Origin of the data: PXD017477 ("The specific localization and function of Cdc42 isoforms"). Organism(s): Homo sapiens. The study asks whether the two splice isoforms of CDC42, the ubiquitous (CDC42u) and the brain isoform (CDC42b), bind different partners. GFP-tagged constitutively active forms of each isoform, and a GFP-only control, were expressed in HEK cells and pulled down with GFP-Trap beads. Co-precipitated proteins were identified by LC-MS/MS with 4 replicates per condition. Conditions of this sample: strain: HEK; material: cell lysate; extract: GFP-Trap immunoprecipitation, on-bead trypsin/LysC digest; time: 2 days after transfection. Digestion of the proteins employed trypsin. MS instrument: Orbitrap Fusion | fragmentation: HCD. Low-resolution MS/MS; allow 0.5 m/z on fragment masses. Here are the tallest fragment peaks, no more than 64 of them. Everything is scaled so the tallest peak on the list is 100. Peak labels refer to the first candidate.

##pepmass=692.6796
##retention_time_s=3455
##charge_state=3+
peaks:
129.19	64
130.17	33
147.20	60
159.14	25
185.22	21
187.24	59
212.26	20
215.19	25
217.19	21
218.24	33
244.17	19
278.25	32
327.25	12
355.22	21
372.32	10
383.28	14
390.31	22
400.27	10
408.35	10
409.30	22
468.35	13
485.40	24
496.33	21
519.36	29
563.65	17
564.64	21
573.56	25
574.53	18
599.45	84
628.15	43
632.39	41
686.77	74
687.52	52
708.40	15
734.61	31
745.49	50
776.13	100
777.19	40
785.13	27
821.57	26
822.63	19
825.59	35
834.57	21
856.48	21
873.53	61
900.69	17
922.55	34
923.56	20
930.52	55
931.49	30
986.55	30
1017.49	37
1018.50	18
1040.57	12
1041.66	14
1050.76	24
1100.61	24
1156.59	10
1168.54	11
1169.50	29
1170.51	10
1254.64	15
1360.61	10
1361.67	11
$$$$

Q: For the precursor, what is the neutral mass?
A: Evaluating 3 × (m/z − 1.00728) gives 2075.017 Da.

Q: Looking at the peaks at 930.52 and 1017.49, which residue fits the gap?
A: It works out to 86.97, which fits serine (S) (residue mass 87.03).

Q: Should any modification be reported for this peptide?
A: No, there is none to report.

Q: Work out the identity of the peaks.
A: 147.20 = y1 +K, 278.25 = y2 +M, 409.30 = y3 +M, 708.40 = y6 +VTV, 821.57 = y7 +L, 922.55 = y8 +T, 383.28 = y10^3+ +SH, 408.35 = b6^2+, 930.52 = b7 +D, 1017.49 = b8 +S, 628.15 = b10^2+ +HT, 734.61 = b12^2+ +LV, 785.13 = b13^2+ +T, 834.57 = b14^2+ +V, 1041.66 = y9-18, 776.13 = b13-18^2+, 825.59 = b14-18^2+, 129.19 = a1 or y1-18, 686.77 = precursor-18^3+, 159.14 = imm. W, 923.56 = y8 isotope, 931.49 = b7 isotope, 1018.50 = b8 isotope

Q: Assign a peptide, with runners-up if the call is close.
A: RWTEIEDSHTLVTVMMK 99%

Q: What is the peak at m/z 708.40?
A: m/z 708.40 is assigned as y6, that is, the last 6 residues (VTVMMK), charge 1+.